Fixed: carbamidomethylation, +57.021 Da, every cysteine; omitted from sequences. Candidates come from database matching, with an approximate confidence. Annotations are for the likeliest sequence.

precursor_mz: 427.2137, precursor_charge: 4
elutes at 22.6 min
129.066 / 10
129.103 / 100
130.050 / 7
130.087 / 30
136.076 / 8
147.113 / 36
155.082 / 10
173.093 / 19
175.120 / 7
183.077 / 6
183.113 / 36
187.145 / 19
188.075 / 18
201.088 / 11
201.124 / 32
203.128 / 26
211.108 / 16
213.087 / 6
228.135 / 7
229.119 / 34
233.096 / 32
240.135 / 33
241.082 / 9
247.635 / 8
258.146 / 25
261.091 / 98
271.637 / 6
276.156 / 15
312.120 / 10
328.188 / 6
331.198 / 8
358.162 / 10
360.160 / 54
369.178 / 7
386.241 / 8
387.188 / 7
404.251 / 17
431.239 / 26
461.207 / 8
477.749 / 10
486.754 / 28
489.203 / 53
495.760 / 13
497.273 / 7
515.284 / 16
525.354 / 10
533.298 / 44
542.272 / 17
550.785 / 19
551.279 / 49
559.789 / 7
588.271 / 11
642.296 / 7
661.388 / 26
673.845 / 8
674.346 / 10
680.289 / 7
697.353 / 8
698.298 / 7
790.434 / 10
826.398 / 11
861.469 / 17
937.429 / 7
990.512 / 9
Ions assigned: 147.113 (y1 +K); 276.156 (y2 +E); 404.251 (y3 +K); 533.298 (y4 +E); 661.388 (y5 +K); 331.198 (y5(2+)); 790.434 (y6 +E); 861.469 (y7 +A); 431.239 (y7(2+)); 990.512 (y8 +E); 495.760 (y8(2+)); 559.789 (y9(2+) +Q); 673.845 (y11(2+) +EV); 261.091 (b2 +ME); 360.160 (b3 +V); 489.203 (b4 +E); 588.271 (b5 +V); 129.103 (y1-18); 130.087 (y1-17); 258.146 (y2-18); 386.241 (y3-18); 515.284 (y4-18); 486.754 (y8-18(2+)); 550.785 (y9-18(2+)); 551.279 (y9-17(2+)); 233.096 (a2); 461.207 (a4); 173.093 (EA-28 internal); 183.077 (EA-18 internal); 201.088 (EA internal); 201.124 (EV-28 internal); 211.108 (EV-18 internal); 228.135 (VQ internal); 229.119 (EV internal); 328.188 (VEV internal); 358.162 (EVE internal); 369.178 (EKE-18 internal); 387.188 (EKE internal); 674.346 (y11(2+)+i)
Possible identities:
  MEVEVQEAEKEKEK: 99%
Modifications: none
Elemental formula: C71H120N18O28S
Monoisotopic mass: 1704.8240 Da
Matched intensity: 75%
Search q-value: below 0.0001
From protein: 26S proteasome non-ATPase regulatory subunit 1 (psmd1, A0A8P4KFW8)
Taxon: Dicentrarchus labrax
Residues the ladder does not order: M1-E2

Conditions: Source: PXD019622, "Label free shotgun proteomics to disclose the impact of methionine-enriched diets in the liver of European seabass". Taxon: Dicentrarchus labrax. Recorded for this sample: material: liver; time: 85 days of feeding. Digestion of the proteins employed trypsin. The instrument was Q Exactive.